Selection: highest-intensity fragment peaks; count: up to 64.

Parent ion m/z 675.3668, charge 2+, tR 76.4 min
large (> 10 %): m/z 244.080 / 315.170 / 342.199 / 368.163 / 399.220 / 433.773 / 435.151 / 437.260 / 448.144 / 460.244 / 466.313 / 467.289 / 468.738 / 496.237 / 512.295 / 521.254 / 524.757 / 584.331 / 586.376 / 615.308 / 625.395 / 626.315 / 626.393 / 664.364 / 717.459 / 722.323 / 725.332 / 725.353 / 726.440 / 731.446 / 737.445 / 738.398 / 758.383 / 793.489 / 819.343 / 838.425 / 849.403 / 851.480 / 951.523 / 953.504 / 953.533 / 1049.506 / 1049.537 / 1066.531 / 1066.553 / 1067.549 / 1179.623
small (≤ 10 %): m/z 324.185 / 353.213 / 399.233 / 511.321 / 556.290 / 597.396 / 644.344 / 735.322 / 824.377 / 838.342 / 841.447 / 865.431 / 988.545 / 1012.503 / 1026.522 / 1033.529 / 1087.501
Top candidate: GLIDILTQYDAK
Confidence: very high
Lower-ranked matches: none found
Mods: none
Formula: C61H100N14O20
Backbone bonds with an ion: 7 of 11
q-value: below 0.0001
Organism: Homo sapiens
Observed mass: 1348.719 Da
Termini: one end was not made by the enzyme
Residues whose order the peaks leave open: G1-L2, Y9-K12
Annotation:
838.425	y(7)
399.220	b(4)
342.199	int. LID
951.523	y(8)
1066.531	y(9)
725.353	y(6)
496.237	y(4)
1049.506	y(9)-NH3
1179.623	y(10)
625.395	b(6)
315.170	y(3)-H2O
726.440	b(7)
597.396	a(6)

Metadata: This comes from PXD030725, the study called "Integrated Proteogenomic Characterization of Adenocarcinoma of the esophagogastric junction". Organism: Homo sapiens. The sample: material: esophagogastric junction tissue. Enzyme: trypsin. Run on autoflex.